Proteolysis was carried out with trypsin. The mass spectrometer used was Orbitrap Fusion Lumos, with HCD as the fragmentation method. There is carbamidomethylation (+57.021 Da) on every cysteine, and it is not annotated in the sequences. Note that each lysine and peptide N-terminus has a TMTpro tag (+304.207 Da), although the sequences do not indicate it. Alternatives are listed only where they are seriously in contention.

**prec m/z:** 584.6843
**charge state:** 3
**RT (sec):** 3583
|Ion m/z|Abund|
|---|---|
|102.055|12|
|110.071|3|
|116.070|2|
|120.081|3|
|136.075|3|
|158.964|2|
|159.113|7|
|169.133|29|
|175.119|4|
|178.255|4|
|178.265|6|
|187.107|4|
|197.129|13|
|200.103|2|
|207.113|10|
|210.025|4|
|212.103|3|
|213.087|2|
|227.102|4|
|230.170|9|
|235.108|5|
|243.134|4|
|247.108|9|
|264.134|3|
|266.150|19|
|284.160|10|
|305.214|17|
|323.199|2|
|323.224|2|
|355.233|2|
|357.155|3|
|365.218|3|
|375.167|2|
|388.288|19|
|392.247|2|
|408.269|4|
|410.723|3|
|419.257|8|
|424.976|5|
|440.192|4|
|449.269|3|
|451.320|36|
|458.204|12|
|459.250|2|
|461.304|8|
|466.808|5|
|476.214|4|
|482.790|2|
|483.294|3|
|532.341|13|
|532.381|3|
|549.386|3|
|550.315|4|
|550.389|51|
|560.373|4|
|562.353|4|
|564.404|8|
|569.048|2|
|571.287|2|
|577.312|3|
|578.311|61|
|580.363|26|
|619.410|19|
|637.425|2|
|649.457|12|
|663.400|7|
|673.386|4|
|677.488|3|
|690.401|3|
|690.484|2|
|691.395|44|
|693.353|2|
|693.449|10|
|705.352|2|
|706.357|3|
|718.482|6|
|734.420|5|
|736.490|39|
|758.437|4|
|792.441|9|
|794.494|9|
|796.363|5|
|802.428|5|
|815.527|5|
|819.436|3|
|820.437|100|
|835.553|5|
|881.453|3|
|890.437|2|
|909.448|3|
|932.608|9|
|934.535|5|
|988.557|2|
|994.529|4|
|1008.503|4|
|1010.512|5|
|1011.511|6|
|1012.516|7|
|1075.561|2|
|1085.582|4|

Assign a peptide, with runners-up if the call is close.
SGEIEPVSVKV (almost certain)

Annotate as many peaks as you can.
102.06: imm E
159.11: internal-VS-CO
169.13: internal-PV-CO
187.11: internal-VS
197.13: internal-PV
227.10: internal-EP
243.13: internal-EI
266.15: internal-PVS-H2O
284.16: internal-PVS
305.21: intact tag
392.25: b_1
449.27: b_2
466.81: y_6++
532.38: y_2-H2O
550.32: a_3
550.39: y_2
578.31: b_3
619.41: internal-SVK
649.46: y_3
663.40: a_4
673.39: b_4-H2O
691.40: b_4
718.48: y_4-H2O
736.49: y_4
792.44: a_5
802.43: b_5-H2O
815.53: internal-PVSVK
820.44: b_5
835.55: y_5
932.61: y_6
1085.58: b_8-H2O

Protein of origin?
10 kDa heat shock protein, mitochondrial (Hspe1, Q64433), residues 57 to 67; it is shared, with other genes numbering 1.

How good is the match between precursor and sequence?
Expected m/z 584.6848; deviation -0.9 ppm.

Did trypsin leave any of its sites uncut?
missed=1; after K10.

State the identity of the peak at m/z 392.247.
The peak at m/z 392.247 comes from b_1, that is, the first residue (S), charge 1+.